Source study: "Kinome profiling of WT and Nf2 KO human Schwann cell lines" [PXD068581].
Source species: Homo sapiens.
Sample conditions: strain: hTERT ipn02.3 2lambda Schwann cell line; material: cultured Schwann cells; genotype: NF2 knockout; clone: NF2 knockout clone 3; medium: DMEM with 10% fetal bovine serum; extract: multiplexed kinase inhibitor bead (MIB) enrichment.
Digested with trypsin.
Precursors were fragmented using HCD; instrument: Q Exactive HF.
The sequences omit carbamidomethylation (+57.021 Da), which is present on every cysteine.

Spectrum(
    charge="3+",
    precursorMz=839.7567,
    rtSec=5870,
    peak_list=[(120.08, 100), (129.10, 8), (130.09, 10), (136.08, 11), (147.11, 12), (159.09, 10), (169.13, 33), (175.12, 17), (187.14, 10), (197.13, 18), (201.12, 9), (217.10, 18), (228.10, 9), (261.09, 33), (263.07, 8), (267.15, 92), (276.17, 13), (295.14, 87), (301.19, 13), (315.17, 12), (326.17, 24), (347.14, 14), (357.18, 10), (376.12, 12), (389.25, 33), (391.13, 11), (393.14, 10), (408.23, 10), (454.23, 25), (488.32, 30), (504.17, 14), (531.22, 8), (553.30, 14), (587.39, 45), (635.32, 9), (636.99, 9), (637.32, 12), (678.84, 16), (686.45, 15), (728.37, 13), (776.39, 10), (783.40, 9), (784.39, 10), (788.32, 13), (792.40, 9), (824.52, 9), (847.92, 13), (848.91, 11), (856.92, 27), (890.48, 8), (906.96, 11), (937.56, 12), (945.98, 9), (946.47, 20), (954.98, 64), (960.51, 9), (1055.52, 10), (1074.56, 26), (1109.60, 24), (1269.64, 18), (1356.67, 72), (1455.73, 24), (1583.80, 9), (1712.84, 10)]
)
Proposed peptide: FFLSNPVEQVSCGDNHVVVLTR
Chance of being right: 99%
Modified residues: only the fixed ones
Elemental formula: C111H173N31O34S
Mass error: +0.0 ppm
Matched intensity: 75%
Backbone bonds with an ion: 16 of 21
Cleavage: one end was not made by the enzyme
Fragment annotation:
| m/z | ion |
|---|---|
| 120.08 | immonium F |
| 169.13 | int PV-CO |
| 175.12 | y_1 |
| 197.13 | int PV |
| 201.12 | int LS |
| 267.15 | a_2 |
| 276.17 | y_2 |
| 295.14 | b_2 |
| 315.17 | int LSN |
| 326.17 | int PVE |
| 347.14 | int VSC |
| 357.18 | int VEQ |
| 389.25 | y_3 |
| 408.23 | b_3 |
| 454.23 | int PVEQ |
| 488.32 | y_4 |
| 553.30 | int PVEQV |
| 587.39 | y_5 |
| 635.32 | y_11^2 |
| 678.84 | y_12^2 |
| 686.45 | y_6 |
| 728.37 | y_13^2 |
| 783.40 | y_14-H2O^2 |
| 792.40 | y_14^2 |
| 847.92 | y_15-H2O^2 |
| 856.92 | y_15^2 |
| 937.56 | y_8 |
| 945.98 | y_17-H2O^2 |
| 946.47 | y_17-NH3^2 |
| 954.98 | y_17^2 |
| 1055.52 | y_19^2 |
| 1109.60 | y_10 |
| 1269.64 | y_11 |
| 1356.67 | y_12 |
| 1455.73 | y_13 |
| 1583.80 | y_14 |
| 1712.84 | y_15 |